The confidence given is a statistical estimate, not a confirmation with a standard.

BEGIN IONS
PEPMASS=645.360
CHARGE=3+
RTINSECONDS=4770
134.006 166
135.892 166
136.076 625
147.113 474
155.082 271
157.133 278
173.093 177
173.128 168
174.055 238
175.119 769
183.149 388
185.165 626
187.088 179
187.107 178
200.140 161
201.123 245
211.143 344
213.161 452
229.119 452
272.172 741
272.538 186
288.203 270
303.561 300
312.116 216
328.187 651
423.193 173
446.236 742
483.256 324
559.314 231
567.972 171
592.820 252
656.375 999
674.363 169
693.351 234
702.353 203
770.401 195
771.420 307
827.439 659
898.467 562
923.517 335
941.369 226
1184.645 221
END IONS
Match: IN(+0.98)VLPLGSGAIAGNPLGVDR
Match probability: 0.95
Elemental formula: C85H144N24O27 | Theoretical neutral mass: 1933.0633 Da | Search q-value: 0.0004 | Species: Bos taurus | Observed mass: 1933.058 Da | Residues the ladder does not order: I1-N2, L4-A10, G17-D19
Peaks accounted for: 175.119 is y1, 201.123 is a2, 229.119 is b2, 328.187 is b3, 446.236 is y4, 483.256 is int. PLGSGA, 559.314 is y5, 656.375 is y6, 770.401 is y7, 827.439 is y8, 898.467 is y9, 923.517 is b10

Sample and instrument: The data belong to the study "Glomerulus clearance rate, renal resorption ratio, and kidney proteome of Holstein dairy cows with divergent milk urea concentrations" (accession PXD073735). The sample is from Bos taurus. Recorded for this sample: strain: German Holstein; material: kidney cortex and medulla; medium: total mixed ration, 15% crude protein. Digestion of the proteins employed trypsin. Recorded on Q Exactive HF.